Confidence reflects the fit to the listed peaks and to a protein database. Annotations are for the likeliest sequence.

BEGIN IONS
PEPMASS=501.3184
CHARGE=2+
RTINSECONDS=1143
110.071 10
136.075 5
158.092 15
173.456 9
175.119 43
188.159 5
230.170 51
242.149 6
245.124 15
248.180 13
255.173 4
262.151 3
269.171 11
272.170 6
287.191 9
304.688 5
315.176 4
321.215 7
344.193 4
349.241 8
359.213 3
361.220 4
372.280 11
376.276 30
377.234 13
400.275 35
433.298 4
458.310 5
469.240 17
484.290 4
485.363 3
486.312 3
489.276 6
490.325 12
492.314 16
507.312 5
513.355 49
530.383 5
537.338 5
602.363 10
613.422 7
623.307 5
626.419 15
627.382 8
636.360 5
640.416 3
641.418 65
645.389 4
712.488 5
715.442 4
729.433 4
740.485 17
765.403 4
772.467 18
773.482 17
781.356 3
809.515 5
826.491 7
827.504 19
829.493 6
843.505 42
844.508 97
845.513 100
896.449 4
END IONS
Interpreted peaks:
158.09: y(1)-NH3
175.12: y(1)
230.17: cleaved tag
245.12: y(2)-NH3
262.15: y(2)
287.19: b(1)
344.19: y(3)-NH3
361.22: y(3)
372.28: a(2)
400.28: b(2)
485.36: a(3)
489.28: y(4)
492.31: p-H2O++
513.36: b(3)
602.36: y(5)
613.42: a(4)
641.42: b(4)
712.49: a(5)
715.44: y(6)
740.49: b(5)
809.52: b(6)-H2O
Interpretation: (+229.16)-GIIQVSR
Confidence: 0.99
Alternative assignments: n/a
PTMs: a TMT 6/10/11-plex tag on the N-terminus; Molecular formula: C41[13C]4H81N12[15N]O12; Mass error: -1.0 ppm; Cleavages seen: 6 of 6; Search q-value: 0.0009

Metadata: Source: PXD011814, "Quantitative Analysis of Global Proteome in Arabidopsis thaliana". Sample: Arabidopsis thaliana. Sample conditions: material: seedling. The sample was digested using trypsin. Tandem mass spectra were obtained on Q Exactive by means of HCD fragmentation.